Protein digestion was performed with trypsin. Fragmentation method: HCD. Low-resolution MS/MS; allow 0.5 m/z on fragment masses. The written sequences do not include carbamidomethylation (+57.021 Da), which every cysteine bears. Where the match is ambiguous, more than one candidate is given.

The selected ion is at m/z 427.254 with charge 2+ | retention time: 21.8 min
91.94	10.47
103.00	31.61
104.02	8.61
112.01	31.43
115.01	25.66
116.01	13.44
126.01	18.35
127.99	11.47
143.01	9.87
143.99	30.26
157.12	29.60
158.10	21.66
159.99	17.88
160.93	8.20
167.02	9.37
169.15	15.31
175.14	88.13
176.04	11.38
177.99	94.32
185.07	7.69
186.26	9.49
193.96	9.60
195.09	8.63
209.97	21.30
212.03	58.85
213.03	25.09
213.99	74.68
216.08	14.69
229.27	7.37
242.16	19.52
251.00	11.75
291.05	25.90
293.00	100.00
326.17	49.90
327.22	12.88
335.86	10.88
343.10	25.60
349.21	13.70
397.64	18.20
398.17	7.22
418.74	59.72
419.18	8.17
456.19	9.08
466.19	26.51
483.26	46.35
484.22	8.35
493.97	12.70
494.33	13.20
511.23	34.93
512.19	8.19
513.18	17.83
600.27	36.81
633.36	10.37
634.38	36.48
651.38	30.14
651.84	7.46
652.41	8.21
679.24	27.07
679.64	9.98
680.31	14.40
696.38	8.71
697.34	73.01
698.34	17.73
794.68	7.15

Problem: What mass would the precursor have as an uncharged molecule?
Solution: Applying (m/z − 1.00728) × 2 yields 852.493 Da.

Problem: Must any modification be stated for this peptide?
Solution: None to report.

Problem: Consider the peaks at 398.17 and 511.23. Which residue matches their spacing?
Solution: The step is 113.06; leucine or isoleucine (L/I) has residue mass 113.08 and matches it.

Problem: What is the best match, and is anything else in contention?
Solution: {"RPSGIPAR": "99%"}

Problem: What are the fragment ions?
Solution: 157.12: y1-H2O | 175.14: y1 | 326.17: y3-NH3 | 343.10: y3 | 349.21: y7^2+ | 398.17: b4 | 456.19: y4 | 511.23: b5 | 512.19: b5 M+1 | 513.18: y5 | 600.27: y6 | 679.24: b7 | 697.34: y7 | 698.34: y7 M+1

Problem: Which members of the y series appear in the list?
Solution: y1, y3, y4, y5, y6 and y7.